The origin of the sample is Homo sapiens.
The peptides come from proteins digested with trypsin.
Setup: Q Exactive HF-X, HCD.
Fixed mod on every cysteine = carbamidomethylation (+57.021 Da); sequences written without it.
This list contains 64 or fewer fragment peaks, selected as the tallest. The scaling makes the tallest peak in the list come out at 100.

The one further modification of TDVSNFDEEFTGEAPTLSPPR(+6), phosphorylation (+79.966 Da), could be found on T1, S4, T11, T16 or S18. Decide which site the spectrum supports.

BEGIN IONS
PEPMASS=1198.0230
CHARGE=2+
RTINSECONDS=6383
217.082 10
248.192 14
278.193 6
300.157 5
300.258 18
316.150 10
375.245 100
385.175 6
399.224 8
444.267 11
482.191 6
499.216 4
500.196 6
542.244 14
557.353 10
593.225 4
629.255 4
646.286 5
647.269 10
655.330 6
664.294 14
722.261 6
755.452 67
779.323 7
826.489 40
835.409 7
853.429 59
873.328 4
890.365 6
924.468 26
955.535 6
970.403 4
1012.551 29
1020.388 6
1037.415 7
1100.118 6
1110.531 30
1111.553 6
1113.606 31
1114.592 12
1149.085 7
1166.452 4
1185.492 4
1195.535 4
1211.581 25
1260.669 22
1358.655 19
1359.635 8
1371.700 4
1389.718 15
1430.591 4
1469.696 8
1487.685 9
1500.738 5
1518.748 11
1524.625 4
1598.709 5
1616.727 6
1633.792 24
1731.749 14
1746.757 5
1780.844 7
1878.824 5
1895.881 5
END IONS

What is seen for y4 at 542.244 and y5 at 655.330 fits S18 and does not fit T16. Ion(s) y7 at 853.429, y8 at 924.468 and y10 at 1110.531: match for S18, no match for T11. On the basis of y7 at 853.429, y8 at 924.468 and y10 at 1110.531, the site that fits is S18, not S4. S18 bears the modification, and the peptide is TDVSNFDEEFTGEAPTLS(ph)PPR(+6).

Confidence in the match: 0.99
Fragment matches:
y2: 278.19
y3: 375.25
y4: 542.24
y5: 655.33
y7: 853.43
y8: 924.47
y10: 1110.53
y11: 1211.58
y12: 1358.66
y13: 1487.69
y14: 1616.73
y15: 1731.75
y16: 1878.82
b2: 217.08
b3: 316.15
b6: 664.29
b7: 779.32
b9: 1037.42
y4-H3PO4: 444.27
y5-H3PO4: 557.35
y7-H3PO4: 755.45
y7-H2O: 835.41
y8-H3PO4: 826.49
y9-H3PO4: 955.54
y10-H3PO4: 1012.55
y11-H3PO4: 1113.61
y12-H3PO4: 1260.67
y13-H3PO4: 1389.72
y13-H2O: 1469.70
y14-H3PO4: 1518.75
y14-H2O: 1598.71
y15-H3PO4: 1633.79
y16-H3PO4: 1780.84
b4-H2O: 385.18
b5-H2O: 499.22
b5-NH3: 500.20
b6-H2O: 646.29
b6-NH3: 647.27
b8-H2O: 890.37
b9-NH3: 1020.39
b10-H2O: 1166.45
b14-H2O: 1524.63